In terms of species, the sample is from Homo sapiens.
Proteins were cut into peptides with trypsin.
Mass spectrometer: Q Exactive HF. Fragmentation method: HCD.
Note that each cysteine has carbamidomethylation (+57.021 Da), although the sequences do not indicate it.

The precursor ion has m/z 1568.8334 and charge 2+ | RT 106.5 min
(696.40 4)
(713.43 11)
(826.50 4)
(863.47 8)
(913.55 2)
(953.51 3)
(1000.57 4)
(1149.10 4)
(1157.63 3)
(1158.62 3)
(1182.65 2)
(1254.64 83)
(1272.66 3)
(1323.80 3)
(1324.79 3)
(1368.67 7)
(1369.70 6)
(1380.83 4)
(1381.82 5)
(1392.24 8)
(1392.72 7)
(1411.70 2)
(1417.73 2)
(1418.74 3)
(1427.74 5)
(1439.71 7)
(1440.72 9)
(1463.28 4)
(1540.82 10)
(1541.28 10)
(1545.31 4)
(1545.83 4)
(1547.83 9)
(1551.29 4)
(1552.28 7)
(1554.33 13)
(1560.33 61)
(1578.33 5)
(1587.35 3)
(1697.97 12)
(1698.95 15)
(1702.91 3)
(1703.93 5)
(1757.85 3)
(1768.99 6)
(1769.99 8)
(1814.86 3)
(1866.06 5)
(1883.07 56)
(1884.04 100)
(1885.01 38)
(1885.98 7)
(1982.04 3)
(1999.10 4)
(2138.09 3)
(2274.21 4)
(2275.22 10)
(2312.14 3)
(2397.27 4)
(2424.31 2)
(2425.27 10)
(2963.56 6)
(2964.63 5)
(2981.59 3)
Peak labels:
- y6, 713.43
- y7 +L, 826.50
- y8 +S, 913.55
- y9 +S, 1000.57
- y12 +PII, 1323.80
- y13 +G, 1380.83
- y16 +PGY, 1697.97
- y17 +A, 1768.99
- y18 +N, 1883.07
- y21 +LYD, 2274.21
- y22 +E(na), 2425.27
- b8, 863.47
- b11 +LYD, 1254.64
- b12 +N, 1368.67
- b13 +A, 1439.71
- y6-17, 696.40
- y26-17^2, 1418.74
- prec-17^2, 1560.33
- y13 iso1, 1381.82
- b13 iso1, 1440.72
- y17 iso1, 1769.99
- y21 iso1, 2275.22
Top candidate: LVAAPLFELYDNAPGYGPIISSLPQLLSR + a sodium ion in place of a proton (+21.982 Da) (site open)
Assignment confidence: 0.40
Competing matches: none
Neutral mass: 3135.652 Da